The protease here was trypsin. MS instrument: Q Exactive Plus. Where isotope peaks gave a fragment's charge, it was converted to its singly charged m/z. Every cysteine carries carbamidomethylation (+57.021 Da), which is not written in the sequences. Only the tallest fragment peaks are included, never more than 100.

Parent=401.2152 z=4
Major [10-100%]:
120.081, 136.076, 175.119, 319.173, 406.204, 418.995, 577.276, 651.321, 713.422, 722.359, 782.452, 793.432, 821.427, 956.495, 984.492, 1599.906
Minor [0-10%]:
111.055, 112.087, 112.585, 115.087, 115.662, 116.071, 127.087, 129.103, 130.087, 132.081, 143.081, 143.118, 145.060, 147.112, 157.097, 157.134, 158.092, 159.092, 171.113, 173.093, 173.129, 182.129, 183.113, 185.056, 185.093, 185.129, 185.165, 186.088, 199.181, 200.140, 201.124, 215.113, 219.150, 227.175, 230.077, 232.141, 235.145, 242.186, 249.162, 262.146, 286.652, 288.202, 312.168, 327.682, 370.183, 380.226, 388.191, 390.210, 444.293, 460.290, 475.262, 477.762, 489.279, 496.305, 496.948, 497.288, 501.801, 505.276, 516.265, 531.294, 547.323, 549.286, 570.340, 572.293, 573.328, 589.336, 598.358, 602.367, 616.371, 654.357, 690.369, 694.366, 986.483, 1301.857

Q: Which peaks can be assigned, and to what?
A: immonium R-NH3 = 112.09 | b2-NH3(2+) = 127.09 | immonium Y = 136.08 | int(AV-CO) = 143.12 | int(SG) = 145.06 | y1-NH3 = 158.09 | int(AV) = 171.11 | y1 = 175.12 | y2-NH3 = 215.11 | y2 = 232.14 | y3 = 319.17 | y4-H2O = 388.19 | y4 = 406.20 | y5 = 505.28 | b9(2+) = 549.29 | b5 = 651.32 | a6 = 694.37 | b6 = 722.36 | a7 = 793.43 | b7 = 821.43 | a8 = 956.50 | b8 = 984.49

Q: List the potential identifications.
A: LRDEHAVYLVSSGR
Confidence in the match: 0.99
Next best: none close

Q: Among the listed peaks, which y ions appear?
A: y1, y2, y3, y4 and y5.

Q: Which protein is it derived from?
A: Aromatic-amino-acid aminotransferase (phhC, P43336), residues 362 to 375.

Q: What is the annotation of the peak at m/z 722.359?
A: The peak at m/z 722.359 comes from b6, that is, the first 6 residues (LRDEHA), charge 1+.